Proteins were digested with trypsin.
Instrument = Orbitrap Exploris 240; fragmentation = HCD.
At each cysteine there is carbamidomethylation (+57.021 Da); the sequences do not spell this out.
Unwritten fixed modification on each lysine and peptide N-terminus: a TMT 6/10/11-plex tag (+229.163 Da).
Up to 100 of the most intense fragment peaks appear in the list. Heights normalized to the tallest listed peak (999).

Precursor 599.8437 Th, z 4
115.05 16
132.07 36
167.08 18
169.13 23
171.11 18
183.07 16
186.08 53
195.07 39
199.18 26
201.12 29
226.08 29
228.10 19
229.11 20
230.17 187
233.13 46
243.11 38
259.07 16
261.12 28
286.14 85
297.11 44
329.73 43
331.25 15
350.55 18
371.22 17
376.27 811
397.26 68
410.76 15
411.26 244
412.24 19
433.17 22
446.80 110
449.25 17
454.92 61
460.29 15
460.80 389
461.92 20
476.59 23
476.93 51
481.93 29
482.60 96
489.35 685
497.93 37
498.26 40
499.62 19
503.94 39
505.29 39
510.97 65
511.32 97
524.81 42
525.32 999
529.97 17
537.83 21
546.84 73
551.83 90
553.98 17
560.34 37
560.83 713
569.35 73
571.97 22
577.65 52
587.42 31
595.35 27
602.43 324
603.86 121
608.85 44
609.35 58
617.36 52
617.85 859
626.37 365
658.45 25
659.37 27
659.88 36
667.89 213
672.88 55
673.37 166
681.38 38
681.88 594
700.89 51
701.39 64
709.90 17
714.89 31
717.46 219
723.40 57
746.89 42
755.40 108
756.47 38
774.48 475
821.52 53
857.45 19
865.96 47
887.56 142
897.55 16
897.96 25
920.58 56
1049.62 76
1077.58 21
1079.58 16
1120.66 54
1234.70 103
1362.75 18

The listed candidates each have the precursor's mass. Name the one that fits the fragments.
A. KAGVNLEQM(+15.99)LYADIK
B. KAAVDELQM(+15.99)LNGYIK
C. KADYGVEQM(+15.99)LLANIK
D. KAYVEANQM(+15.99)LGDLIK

Answer: D
Matched fragment ions of the b and y series: 6 for A, 6 for B, 6 for C and 23 for D.

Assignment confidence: 0.99
Matched peaks:
y1	376.27
y2	489.35
y3	602.43
y4	717.46
y5	774.48
y6	887.56
b1	587.42
b2	658.45
b2²⁺	329.73
b3	821.52
b3²⁺	411.26
b4	920.58
b4²⁺	460.80
b5	1049.62
b5²⁺	525.32
b6	1120.66
b6²⁺	560.83
b7	1234.70
b7²⁺	617.85
b8	1362.75
b8²⁺	681.88
b9²⁺	755.40
b12²⁺	897.96
y5-H2O	756.47
b6-H2O²⁺	551.83
b7-H2O²⁺	608.85
b7-NH3²⁺	609.35
b8-H2O²⁺	672.88
b8-NH3²⁺	673.37
b9-NH3²⁺	746.89
internal LG	171.11
internal AN	186.08
internal VE-CO	201.12
internal VE	229.11
internal M(+15.99)L-CO	233.13
internal NQ	243.11
internal M(+15.99)L	261.12
internal LGD	286.14
internal M(+15.99)LGD	433.17
tag ion	230.17